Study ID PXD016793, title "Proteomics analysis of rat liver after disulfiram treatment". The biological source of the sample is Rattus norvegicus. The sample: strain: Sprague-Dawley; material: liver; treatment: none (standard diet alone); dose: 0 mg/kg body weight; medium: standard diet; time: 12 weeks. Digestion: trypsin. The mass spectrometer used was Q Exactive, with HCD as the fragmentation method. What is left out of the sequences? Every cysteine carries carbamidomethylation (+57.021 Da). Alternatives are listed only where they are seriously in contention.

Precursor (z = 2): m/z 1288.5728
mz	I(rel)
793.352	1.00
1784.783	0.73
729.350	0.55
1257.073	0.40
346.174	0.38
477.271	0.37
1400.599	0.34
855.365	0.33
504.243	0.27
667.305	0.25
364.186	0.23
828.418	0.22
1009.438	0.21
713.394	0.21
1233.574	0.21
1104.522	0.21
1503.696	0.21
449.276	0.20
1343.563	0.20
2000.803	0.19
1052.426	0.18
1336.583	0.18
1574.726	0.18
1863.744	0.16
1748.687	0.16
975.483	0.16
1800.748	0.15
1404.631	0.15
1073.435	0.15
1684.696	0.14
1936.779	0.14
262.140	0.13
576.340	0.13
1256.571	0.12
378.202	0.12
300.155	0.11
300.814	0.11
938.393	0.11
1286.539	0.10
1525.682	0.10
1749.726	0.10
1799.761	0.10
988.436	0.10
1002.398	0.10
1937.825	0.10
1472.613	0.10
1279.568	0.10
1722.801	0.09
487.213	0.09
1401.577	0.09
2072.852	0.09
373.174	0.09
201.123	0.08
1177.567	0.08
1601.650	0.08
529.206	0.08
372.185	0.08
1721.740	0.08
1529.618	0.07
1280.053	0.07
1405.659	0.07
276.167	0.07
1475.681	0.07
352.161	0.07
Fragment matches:
346.17 b(3)-H2O
477.27 b(4)
855.37 y(7)
504.24 y(4)
667.31 y(5)
364.19 b(3)
828.42 b(7)
1009.44 y(9)-CH4SO
713.39 b(6)
1233.57 b(10)
1104.52 b(9)
1503.70 b(14)
449.28 a(4)
1343.56 y(13)
2000.80 y(18)
1574.73 b(15)
1863.74 y(17)
975.48 b(8)
1404.63 b(13)
1073.44 y(9)
262.14 y(2)
576.34 b(5)
1256.57 precursor-CH4SO++
378.20 int(TYL)
938.39 y(8)-CH4SO
1286.54 y(12)
1002.40 y(8)
1472.61 y(14)
1279.57 precursor-H2O++
487.21 y(4)-NH3
373.17 y(3)-NH3
201.12 b(2)
1601.65 y(15)
529.21 int(HDFE)
372.19 y(3)-H2O
1280.05 precursor-NH3++
352.16 int(VHD)
Leading candidate: VTYLVHDFEEGGGVAM[+15.9949]GMYNQDK
Chance of being right: 0.95
Alternatives: nothing close
Chemical formula: C112H166N28O38S2
Monoisotopic mass: 2575.1359 Da
Mass error: -1.9 ppm
Bond coverage: 17 of 22
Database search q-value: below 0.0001
Order not fixed by the main ion series: V1-T2, G17-M18, N20-Q21, D22-K23